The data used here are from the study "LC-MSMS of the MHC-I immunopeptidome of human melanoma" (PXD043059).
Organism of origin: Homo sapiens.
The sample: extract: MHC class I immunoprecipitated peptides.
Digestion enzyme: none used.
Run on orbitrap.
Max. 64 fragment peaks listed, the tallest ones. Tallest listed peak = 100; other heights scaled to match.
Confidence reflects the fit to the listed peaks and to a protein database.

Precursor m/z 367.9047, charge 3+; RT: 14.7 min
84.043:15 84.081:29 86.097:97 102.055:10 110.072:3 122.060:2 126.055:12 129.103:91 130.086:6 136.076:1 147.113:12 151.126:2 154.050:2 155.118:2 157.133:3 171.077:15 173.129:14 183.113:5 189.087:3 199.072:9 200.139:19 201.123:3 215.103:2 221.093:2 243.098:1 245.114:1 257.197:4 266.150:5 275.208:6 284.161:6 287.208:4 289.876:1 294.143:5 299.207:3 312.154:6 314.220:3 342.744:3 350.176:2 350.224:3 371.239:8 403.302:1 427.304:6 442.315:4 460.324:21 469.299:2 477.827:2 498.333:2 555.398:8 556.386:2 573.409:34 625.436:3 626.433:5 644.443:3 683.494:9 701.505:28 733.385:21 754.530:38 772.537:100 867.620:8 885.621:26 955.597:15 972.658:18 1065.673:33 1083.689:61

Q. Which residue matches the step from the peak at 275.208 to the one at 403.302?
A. The distance between the peaks is 128.094, which fits the residue mass of lysine (K), 128.095.

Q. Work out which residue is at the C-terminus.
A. Lysine (K)

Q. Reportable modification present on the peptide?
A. Modifications to report: none.

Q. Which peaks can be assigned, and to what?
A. 772.54 y7 | 86.10 Imm-L/I | 129.10 y1-H2O | 573.41 y5 | 84.08 Imm-K-NH3 | 701.51 y6 | 885.62 y8 | 460.32 y4 | 200.14 AK internal | 972.66 y9 | 955.60 b9 | 173.13 SI-CO internal | 147.11 y1 | 102.06 a1 | 199.07 b2-H2O | 130.09 y1-NH3 | 427.30 KIGK internal | 312.15 b3-H2O | 275.21 y2 | 183.11 SI-H2O internal | 257.20 y2-H2O | 287.21 y5++ | 442.32 y4-H2O | 201.12 SI internal | 189.09 a2 | 299.21 KIG internal | 342.74 y6-NH3++ | 314.22 GKK internal | 477.83 y9-H2O++ | 556.39 y5-NH3 | 469.30 b9-H2O++ | 403.30 y3

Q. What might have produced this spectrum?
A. ESIAKIGKKK, probability 99%

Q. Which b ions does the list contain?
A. b9.

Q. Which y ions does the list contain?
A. y1, y2, y3, y4, y5, y6, y7, y8 and y9.

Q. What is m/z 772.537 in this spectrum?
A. mz=772.537; ion=y7; description=the last 7 residues (AKIGKKK), charge 1+